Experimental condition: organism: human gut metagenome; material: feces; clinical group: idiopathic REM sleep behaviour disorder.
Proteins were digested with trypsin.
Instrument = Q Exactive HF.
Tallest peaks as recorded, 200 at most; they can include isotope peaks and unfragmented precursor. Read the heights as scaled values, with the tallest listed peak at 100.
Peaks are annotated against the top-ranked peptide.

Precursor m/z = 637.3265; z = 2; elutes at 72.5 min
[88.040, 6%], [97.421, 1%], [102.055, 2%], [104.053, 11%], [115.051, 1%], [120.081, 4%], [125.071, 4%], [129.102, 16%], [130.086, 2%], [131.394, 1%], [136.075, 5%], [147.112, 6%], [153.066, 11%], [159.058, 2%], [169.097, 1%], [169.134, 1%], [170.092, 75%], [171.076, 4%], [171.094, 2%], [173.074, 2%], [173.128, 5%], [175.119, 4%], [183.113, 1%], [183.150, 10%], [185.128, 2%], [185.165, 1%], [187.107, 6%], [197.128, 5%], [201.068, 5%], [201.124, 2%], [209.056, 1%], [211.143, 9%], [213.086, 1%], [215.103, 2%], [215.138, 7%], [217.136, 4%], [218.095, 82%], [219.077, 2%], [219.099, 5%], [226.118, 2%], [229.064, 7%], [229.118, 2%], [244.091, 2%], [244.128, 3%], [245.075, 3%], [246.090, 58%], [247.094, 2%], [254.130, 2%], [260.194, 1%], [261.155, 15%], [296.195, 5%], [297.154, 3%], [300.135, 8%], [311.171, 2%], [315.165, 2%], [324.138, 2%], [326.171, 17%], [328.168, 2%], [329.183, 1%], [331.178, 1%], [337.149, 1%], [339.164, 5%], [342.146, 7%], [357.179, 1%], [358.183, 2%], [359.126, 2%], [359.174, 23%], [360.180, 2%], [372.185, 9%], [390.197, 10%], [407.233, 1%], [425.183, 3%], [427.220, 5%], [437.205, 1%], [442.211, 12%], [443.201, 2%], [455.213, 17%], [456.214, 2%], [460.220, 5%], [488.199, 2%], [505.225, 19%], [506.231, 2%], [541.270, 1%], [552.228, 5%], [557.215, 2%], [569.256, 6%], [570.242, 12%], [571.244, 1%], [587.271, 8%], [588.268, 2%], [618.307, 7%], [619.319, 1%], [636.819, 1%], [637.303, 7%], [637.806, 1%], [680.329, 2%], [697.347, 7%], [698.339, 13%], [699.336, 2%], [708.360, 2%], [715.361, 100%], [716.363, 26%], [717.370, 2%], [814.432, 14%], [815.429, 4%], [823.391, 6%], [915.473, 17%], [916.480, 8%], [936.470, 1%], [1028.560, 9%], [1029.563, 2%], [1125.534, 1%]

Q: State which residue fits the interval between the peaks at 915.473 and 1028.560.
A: Measured gap 113.087 versus residue mass 113.084: a match to leucine or isoleucine (L/I).

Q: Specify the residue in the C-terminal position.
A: K (lysine).

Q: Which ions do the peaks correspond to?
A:
y1 +K	147.11
y2 +N	261.16
y3 +E	390.20
y4 +D	505.23
y5 +L	618.31
y6 +P	715.36
y6²⁺	358.18
y7 +V	814.43
y8 +T	915.47
y9 +I	1028.56
b2 +NM	246.09
b3 +I	359.17
b4 +T	460.22
y1-H2O	129.10
y1-NH3	130.09
y2-NH3	244.13
y3-H2O	372.19
y4-NH3	488.20
y6-H2O	697.35
y6-NH3	698.34
b2-NH3	229.06
b3-NH3	342.15
b4-H2O	442.21
a2	218.10
a3	331.18
int. VP-CO	169.13
int. TV-CO	173.13
int. TV-H2O	183.11
int. PL-CO	183.15
int. VP	197.13
int. TV	201.12
int. PL	211.14
int. IT	215.14
int. LD	229.12
int. EN	244.09
int. DE	245.08
int. PLD	326.17
int. PLDE	455.21
int. PLDEN	569.26
D immonium	88.04
E immonium	102.06
M immonium	104.05
a2 iso1	219.10
b2 iso1	247.09
b3 iso1	360.18
int. PLDE iso1	456.21
y4 iso1	506.23
y6-NH3 iso1	699.34
y6 iso1	716.36
y6 iso2	717.37
y7 iso1	815.43
y8 iso1	916.48
y9 iso1	1029.56

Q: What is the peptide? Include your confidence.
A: NMITVPLDENK
Conf.: 0.99